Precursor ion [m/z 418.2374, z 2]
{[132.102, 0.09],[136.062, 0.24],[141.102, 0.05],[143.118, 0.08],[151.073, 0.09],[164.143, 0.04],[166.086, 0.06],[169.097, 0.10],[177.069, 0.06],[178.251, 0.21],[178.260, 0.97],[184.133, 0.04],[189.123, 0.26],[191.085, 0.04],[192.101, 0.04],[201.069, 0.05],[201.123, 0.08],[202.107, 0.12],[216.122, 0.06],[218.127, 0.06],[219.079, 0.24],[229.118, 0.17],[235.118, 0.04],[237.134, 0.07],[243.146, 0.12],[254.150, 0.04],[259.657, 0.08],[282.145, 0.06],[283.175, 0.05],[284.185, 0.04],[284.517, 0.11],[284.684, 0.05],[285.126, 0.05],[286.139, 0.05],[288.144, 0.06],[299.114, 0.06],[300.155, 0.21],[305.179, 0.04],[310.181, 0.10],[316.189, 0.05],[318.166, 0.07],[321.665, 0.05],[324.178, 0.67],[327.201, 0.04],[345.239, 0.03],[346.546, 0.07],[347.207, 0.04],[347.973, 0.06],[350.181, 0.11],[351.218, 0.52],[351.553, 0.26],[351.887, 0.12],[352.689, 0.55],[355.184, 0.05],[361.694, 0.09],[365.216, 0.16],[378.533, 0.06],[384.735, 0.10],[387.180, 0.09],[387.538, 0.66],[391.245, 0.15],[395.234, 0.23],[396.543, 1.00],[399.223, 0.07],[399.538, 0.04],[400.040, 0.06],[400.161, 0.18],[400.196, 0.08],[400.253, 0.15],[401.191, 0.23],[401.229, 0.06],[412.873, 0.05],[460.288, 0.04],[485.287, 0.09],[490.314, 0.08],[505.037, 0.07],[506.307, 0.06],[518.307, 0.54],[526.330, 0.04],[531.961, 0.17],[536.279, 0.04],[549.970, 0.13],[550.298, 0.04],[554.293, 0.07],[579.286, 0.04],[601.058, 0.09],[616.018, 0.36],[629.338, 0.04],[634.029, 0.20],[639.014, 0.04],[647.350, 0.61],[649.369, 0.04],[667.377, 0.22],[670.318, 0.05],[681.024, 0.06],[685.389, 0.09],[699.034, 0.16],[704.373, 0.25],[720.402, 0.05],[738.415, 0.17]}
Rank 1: PAIHVEGL
Certainty: near certain
PTMs: none
Chemical formula: C38H62N10O11
Calculated monoisotopic mass: 834.4600 Da
Error: +0.4 ppm
Intensity explained: 30%
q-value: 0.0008
Protein's organism: Homo sapiens
Observed mass: 834.460 Da
Residues the ladder does not order: H4-V5
Peak identities: 324.178 [b6²⁺], 647.350 [b6], 352.689 [b7²⁺], 518.307 [b5], 189.123 [y2], 704.373 [b7], 667.377 [y6], 300.155 [y3-H2O], 738.415 [y7], 169.097 [b2], 132.102 [y1], 490.314 [a5], 259.657 [b5²⁺], 399.223 [y4-H2O], 554.293 [y5], 318.166 [y3], 401.229 [b4-H2O], 141.102 [a2], 286.139 [VEG internal], 720.402 [y7-H2O], 649.369 [y6-H2O], 629.338 [b6-H2O], 536.279 [y5-H2O]

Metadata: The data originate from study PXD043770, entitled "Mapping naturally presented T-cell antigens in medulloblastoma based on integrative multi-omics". The sample comes from Homo sapiens. The sample: material: brain tumor tissue; clinical group: medulloblastoma; extract: HLA class I immunoprecipitation (W6/32). No protease digestion was performed before the peptides were measured. The fragmentation method was CID, and the measurements were made on Orbitrap Fusion Lumos.